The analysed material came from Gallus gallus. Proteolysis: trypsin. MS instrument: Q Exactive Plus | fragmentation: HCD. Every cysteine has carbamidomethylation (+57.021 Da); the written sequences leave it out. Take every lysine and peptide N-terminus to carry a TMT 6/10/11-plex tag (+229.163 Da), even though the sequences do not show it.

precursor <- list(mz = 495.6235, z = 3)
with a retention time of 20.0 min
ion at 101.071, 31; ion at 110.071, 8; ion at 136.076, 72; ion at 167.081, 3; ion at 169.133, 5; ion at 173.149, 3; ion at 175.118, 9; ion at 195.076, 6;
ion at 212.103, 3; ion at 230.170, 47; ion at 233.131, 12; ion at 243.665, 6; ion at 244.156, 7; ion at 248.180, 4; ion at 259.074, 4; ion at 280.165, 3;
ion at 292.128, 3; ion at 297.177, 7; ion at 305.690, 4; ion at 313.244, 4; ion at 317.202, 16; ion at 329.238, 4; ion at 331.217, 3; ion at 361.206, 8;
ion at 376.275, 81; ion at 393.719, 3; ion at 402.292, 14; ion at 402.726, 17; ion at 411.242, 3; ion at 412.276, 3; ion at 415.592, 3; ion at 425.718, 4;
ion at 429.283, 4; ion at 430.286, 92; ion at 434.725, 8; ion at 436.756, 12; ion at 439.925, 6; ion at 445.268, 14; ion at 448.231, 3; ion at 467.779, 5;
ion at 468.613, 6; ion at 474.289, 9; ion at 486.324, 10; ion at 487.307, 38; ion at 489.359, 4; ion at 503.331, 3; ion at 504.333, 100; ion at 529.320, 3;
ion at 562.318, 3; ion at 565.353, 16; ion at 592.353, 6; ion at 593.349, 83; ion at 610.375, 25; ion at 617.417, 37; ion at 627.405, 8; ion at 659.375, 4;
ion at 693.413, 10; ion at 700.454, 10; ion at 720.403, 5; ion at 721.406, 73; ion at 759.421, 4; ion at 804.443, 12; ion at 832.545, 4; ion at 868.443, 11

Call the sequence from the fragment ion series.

The precursor's neutral mass is 1483.849 Da, given m/z 495.6235 and charge 3+.

Here is the y series, read from the C-terminus and starting from water plus a proton (19.018):
y1 376.275: +357.257 = K(+229.16)
y2 504.333: +128.058 = Q
y3 617.417: +113.084 = L/I
How far from the last y ion to MH+? 867.44 = a gap of unknown composition

b ladder from the N-terminus, baseline proton = 1.007:
b1 317.202: +316.195 = S with the terminal +229.16
b2 430.286: +113.084 = L/I
b3 593.349: +163.063 = Y
b4 721.406: +128.057 = Q
b5 868.443: +147.037 = M(+15.99)
Final b -> MH+ less water: 598.40 = a gap of unknown composition

Sequence matched: SLYQM[Oxidation]IQK (theoretical mass 1483.847 Da). Note that the steps do not separate L from I.

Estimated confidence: high
Peak identities: y1+ = 376.275, y2+ = 504.333, y3+ = 617.417, b1+ = 317.202, b2+ = 430.286, b3+ = 593.349, b4+ = 721.406, b5+ = 868.443, y2-H2O+ = 486.324, y2-NH3+ = 487.307, y2-NH3++ = 244.156, y4-CH4SO+ = 700.454, b2-H2O+ = 412.276, b5-CH4SO+ = 804.443, a2+ = 402.292, a3+ = 565.353, a4+ = 693.413, precursor-CH4SO+++ = 474.289, internal-YQ = 292.128, Q immonium = 101.071, Y immonium = 136.076, whole tag = 230.170